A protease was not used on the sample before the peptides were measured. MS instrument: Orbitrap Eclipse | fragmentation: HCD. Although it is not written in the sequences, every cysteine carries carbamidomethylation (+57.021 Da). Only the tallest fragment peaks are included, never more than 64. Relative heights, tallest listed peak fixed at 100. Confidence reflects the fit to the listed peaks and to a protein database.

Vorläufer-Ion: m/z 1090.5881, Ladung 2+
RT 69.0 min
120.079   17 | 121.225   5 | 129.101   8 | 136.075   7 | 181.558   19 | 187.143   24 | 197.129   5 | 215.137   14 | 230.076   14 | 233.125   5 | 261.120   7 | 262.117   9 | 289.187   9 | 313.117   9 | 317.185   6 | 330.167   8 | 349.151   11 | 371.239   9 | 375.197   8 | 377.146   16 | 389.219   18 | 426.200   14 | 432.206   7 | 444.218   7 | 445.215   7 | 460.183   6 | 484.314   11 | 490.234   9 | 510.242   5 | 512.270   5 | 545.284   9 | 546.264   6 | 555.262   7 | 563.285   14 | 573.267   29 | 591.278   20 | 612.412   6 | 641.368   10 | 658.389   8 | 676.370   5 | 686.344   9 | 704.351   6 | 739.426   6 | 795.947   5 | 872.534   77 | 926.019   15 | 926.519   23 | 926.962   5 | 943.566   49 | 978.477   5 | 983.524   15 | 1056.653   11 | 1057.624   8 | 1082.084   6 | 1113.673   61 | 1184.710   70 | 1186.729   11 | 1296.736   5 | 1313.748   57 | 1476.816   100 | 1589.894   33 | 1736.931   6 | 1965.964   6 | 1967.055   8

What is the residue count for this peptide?
Peptide length = 20 residues.

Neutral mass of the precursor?
Evaluating 2 × (m/z − 1.00728) gives 2179.162 Da.

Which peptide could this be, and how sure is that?
- TLDGGFIYEAGLAPYKLRPV (99%)

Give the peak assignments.
120.079 imm(F), 136.075 imm(Y), 187.143 a2+, 197.129 b2-H2O+, 215.137 b2+, 230.076 internal-DGG, 261.120 internal-PY, 262.117 internal-GGF, 330.167 b3+, 371.239 y3+, 377.146 internal-DGGF, 389.219 internal-PYK, 426.200 b5-H2O+, 444.218 b5+, 573.267 b6-H2O+, 591.278 b6+, 612.412 y5+, 686.344 b7-H2O+, 704.351 b7+, 872.534 y7+, 926.019 y17++, 926.519 y17++ iso1, 943.566 y8+, 983.524 b18++, 1056.653 y9+, 1082.084 precursor-NH3++, 1113.673 y10+, 1184.710 y11+, 1296.736 y12-NH3+, 1313.748 y12+, 1476.816 y13+, 1589.894 y14+

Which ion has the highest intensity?
The peak at m/z 1476.816 is the ion y13+, which here means the last 13 residues (YEAGLAPYKLRPV), charge 1+.

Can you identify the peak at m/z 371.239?
mz=371.239; ion=y3+; description=the last 3 residues (RPV), charge 1+

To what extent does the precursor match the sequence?
Compared with the calculated m/z (1090.5911), the error amounts to -2.8 ppm.